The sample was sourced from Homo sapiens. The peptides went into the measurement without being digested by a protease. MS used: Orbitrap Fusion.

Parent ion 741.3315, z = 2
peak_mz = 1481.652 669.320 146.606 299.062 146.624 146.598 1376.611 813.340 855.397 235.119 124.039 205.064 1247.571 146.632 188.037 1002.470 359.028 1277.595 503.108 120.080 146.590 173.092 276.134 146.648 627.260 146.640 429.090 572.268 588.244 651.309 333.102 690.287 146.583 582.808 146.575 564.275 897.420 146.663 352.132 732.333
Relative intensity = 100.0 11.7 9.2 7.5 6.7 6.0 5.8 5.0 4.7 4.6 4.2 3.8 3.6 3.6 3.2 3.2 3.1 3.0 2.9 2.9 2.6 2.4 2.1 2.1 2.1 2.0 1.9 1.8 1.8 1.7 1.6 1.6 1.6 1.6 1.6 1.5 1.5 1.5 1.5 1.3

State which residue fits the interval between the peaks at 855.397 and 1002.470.
The gap equals 147.073 and corresponds to phenylalanine (F), which has a residue mass of 147.068.

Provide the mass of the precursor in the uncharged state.
With 1.00728 as the proton mass, (m/z − 1.00728) × 2 = 1480.648 Da.

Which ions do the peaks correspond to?
immonium F: 120.080
b2: 205.064
b3: 352.132
int. PHSIE: 564.275
y5: 572.268
b5: 627.260
y6-H2O: 651.309
y6: 669.320
b6: 813.340
y7: 855.397
y8: 1002.470
b10: 1247.571
y10: 1277.595
b11: 1376.611
p: 1481.652

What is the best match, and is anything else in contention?
GM[+15.9949]FQFWPHSIES [almost certain, 99%]